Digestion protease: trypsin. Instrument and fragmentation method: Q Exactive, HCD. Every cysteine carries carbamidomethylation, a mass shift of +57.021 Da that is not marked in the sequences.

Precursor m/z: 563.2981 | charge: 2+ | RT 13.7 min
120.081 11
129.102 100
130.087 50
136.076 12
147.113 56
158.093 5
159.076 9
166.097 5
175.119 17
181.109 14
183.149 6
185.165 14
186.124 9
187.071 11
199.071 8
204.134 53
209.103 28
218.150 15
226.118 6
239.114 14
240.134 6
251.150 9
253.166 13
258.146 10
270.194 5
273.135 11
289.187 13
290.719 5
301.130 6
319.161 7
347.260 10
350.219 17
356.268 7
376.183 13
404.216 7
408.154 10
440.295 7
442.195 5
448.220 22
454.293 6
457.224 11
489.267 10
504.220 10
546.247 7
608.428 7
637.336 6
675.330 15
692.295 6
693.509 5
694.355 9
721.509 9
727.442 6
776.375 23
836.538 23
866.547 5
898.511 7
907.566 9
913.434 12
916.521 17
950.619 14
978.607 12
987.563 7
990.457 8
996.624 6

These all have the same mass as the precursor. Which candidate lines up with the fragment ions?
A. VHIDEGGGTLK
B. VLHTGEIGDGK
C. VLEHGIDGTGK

B, peptide VLHTGEIGDGK.

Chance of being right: 99%
Peak annotations: 129.102 is y1-18; 147.113 is y1; 204.134 is y2; 130.087 is y1-17; 776.375 is y8; 448.220 is y9-18^2; 350.219 is b3; 675.330 is y7; 185.165 is a2; 376.183 is y4; 913.434 is y9; 457.224 is y9^2; 489.267 is y5; 186.124 is y2-18; 319.161 is y3; 637.336 is b6
Likely also present: IRKPLIDAAK (2+, m/z 562.86): 218.150 is y2; 270.194 is b2; 289.187 is y3; 404.216 is y4; 608.428 is b5; 721.509 is b6; 836.538 is b7; 907.566 is b8; 978.607 is b9